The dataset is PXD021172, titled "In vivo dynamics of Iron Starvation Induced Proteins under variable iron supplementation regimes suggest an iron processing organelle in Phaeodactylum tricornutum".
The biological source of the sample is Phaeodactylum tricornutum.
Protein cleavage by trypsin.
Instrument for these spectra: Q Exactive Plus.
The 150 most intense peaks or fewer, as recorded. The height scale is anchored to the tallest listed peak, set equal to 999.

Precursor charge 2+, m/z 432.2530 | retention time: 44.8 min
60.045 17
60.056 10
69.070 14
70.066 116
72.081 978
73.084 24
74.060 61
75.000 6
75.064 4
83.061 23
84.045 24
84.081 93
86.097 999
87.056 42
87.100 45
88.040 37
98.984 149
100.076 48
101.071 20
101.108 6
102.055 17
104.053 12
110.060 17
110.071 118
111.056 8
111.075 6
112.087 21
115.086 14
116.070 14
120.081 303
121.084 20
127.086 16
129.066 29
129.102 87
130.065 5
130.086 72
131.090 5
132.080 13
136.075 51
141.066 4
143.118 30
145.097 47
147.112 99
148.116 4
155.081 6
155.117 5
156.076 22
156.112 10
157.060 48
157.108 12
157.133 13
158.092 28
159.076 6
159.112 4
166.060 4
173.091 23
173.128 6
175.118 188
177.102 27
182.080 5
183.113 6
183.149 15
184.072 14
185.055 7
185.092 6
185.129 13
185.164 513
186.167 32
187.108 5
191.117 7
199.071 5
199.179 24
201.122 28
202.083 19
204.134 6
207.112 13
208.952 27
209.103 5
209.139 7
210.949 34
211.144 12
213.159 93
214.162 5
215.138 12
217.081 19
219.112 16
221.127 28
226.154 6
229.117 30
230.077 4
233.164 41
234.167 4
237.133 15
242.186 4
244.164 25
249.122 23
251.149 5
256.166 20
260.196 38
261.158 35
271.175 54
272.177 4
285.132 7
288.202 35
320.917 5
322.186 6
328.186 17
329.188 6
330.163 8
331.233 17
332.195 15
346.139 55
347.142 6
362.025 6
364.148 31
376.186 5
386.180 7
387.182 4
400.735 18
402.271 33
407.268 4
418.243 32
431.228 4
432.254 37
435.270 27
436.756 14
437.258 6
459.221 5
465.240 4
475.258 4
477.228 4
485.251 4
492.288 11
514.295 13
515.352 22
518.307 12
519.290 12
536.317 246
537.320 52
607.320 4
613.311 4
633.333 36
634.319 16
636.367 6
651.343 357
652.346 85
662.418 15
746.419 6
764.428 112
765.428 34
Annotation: y1+ +R 175.118, y2+ +L 288.202, y3+ +F 435.270, y4+ +T 536.317, y5+ +D 651.343, y6+ +L 764.428, b2+ +VL 213.159, b3+ +D 328.186, y1-H2O+ 157.108, y1-NH3+ 158.092, y2-NH3+ 271.175, y3-NH3+ 418.243, y4-H2O+ 518.307, y4-NH3+ 519.290, y5-H2O+ 633.333, y5-NH3+ 634.319, y6-H2O+ 746.419, a2+ 185.164, p++ 432.254, DT-H2O internal 199.071, LD-CO internal 201.122, DT internal 217.081, TF-CO internal 221.127, LD internal 229.117, FL-CO internal 233.164, TF internal 249.122, FL internal 261.158, LDT internal 330.163, DTF-H2O internal 346.139, DTF internal 364.148, imm(V) 72.081, imm(T) 74.060, imm(L/I) 86.097, imm(D) 88.040, imm(R-NH3) 112.087, imm(F) 120.081, imm(V) isotope 73.084, imm(T) isotope 75.064, imm(L/I) isotope 87.100, imm(F) isotope 121.084, a2+ isotope 186.167, b2+ isotope 214.162, FL-CO internal isotope 234.167, y2-NH3+ isotope 272.177, b3+ isotope 329.188, DTF-H2O internal isotope 347.142, y4+ isotope 537.320, y5+ isotope 652.346, y6+ isotope 765.428
Candidates:
#1 VLDTFLR (confidence 0.99)
PTMs: none
Molecular formula: C40H66N10O11
Monoisotopic mass: 862.4913 Da
Explained intensity: 71%
Cleavages seen: 6 of 6
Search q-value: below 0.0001
Taxon: Phaeodactylum tricornutum